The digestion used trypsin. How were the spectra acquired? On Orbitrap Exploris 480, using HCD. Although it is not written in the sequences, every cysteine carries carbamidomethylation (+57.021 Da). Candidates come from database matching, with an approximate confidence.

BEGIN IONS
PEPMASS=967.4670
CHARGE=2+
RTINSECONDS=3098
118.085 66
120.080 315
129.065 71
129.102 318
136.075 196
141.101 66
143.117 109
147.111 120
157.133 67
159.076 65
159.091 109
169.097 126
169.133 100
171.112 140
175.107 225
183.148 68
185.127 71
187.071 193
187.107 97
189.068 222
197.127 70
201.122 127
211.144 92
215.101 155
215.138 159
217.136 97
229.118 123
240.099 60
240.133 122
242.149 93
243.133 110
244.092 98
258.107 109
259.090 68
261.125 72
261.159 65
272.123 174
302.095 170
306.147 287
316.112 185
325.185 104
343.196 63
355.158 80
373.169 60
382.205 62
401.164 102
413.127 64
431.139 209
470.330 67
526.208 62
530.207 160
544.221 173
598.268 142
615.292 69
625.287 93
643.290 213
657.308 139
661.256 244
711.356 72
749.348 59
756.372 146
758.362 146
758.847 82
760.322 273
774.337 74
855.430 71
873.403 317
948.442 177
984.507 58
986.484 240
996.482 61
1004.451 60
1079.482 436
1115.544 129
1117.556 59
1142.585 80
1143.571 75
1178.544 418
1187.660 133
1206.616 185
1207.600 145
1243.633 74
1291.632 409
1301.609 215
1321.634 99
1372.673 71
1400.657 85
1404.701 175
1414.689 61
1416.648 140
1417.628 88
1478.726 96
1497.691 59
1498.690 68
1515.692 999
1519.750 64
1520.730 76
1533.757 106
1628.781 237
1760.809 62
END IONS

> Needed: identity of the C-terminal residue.
Valine, V.

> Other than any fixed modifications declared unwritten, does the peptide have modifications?
No, there is none to report.

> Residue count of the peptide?
A total of 17 residues.

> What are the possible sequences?
VDGEELLVMREEDIMGV
Probability: 99%

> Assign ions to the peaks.
y1 at 118.085, y2 at 175.107, y3 at 306.147, y8 at 948.442, y9 at 1079.482, y10 at 1178.544, y11 at 1291.632, y12 at 1404.701, y13 at 1533.757, b2 at 215.101, b3 at 272.123, b4 at 401.164, b5 at 530.207, b6 at 643.290, b7 at 756.372, b8 at 855.430, b9 at 986.484, b10 at 1142.585, b12 at 1400.657, b13 at 1515.692, b14 at 1628.781, y7-H2O at 774.337, b6-H2O at 625.287, b13-H2O at 1497.691, b13-H2O++ at 749.348, a2 at 187.107, a4 at 373.169, a6 at 615.292, a12 at 1372.673, int DGE at 302.095, int GEE at 316.112, int DGEE at 431.139, b13-H2O iso1 at 1498.690

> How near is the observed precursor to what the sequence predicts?
The deviation from the calculated m/z of 967.4659 is +1.1 ppm.